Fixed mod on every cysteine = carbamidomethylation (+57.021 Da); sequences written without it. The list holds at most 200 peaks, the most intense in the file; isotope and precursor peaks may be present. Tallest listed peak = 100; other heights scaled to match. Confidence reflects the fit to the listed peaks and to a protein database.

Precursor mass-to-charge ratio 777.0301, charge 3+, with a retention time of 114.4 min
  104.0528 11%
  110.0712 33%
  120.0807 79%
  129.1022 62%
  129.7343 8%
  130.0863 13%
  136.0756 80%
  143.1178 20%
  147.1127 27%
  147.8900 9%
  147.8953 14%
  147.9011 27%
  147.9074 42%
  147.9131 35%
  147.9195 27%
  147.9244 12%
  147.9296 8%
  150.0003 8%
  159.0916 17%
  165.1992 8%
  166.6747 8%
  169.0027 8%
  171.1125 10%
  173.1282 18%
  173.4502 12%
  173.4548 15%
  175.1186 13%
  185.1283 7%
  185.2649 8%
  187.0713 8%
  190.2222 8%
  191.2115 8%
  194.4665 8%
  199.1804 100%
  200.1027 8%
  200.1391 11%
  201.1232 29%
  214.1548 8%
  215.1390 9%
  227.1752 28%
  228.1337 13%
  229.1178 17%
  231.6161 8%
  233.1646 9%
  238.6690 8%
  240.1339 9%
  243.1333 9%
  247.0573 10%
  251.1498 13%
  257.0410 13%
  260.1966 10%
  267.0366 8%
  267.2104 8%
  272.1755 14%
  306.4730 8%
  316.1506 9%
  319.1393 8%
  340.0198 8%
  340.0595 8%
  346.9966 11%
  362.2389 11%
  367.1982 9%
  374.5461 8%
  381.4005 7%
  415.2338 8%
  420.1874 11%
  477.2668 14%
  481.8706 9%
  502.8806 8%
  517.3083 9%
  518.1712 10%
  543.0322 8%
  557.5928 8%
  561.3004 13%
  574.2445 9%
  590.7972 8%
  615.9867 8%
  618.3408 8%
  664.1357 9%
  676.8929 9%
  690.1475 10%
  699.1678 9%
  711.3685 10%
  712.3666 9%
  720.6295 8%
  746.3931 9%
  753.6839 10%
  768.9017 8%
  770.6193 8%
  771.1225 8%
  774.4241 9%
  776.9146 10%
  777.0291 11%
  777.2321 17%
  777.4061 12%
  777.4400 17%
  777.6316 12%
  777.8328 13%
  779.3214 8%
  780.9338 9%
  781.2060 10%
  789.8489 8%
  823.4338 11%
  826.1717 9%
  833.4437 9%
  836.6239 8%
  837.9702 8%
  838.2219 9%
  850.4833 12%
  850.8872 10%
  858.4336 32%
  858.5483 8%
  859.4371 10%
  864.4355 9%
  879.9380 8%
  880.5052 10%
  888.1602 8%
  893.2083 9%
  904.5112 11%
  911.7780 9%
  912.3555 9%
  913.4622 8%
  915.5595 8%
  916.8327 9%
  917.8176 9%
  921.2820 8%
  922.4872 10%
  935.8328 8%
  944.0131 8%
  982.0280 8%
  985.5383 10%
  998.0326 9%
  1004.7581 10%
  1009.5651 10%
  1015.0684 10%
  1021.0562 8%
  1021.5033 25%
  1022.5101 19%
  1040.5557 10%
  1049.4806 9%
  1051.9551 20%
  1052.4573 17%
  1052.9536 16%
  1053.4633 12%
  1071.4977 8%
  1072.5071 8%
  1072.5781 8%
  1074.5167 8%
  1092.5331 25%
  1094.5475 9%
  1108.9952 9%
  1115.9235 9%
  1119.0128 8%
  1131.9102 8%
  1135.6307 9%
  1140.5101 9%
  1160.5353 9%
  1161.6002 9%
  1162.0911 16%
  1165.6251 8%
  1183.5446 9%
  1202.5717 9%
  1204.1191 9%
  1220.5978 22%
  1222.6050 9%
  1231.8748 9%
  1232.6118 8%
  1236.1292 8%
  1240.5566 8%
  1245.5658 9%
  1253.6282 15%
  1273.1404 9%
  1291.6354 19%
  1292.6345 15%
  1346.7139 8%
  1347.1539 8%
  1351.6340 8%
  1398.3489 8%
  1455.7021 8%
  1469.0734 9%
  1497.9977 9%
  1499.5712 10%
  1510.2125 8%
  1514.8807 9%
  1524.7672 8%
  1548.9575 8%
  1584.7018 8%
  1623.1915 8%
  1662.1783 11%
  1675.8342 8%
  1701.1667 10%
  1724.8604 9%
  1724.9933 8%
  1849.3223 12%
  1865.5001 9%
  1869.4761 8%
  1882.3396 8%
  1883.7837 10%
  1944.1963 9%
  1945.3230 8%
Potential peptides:
1. IIGDETDMYAQAYFAYDSKK (confidence 0.99)
Modified residues: none
Share of listed intensity explained: 29%
Bond coverage: 11 of 19
Measured neutral mass: 2328.068 Da
Stretches of unproven order: G3-T6, D7-Y9, A15-Y16, S18-K19
What each peak is: y1 at 147.1127, y3 at 362.2389, y4 at 477.2668, y6 at 711.3685, y7 at 858.4336, y8 at 1021.5033, y9 at 1092.5331, y10 at 1220.5978, y11 at 1291.6354, y14++ at 850.8872, y18++ at 1051.9551, b2 at 227.1752, y1-H2O at 129.1022, y1-NH3 at 130.0863, y9-H2O at 1074.5167, y10-H2O at 1202.5717, a2 at 199.1804, parent+++ at 777.0291, imm(M) at 104.0528, imm(F) at 120.0807, imm(Y) at 136.0756, y6 iso1 at 712.3666, y7 iso1 at 859.4371, y8 iso1 at 1022.5101, y18++ iso1 at 1052.4573, y18++ iso2 at 1052.9536, y18++ iso3 at 1053.4633, y11 iso1 at 1292.6345

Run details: Species in the dataset: Sulfurospirillum multivorans and Sulfurospirillum cavolei NBRC 109482. The sample: material: cells; extract: crude extract, short SDS gel cleanup. Enzyme used for proteolysis: trypsin. The mass spectrometer used was Orbitrap Fusion, with HCD as the fragmentation method.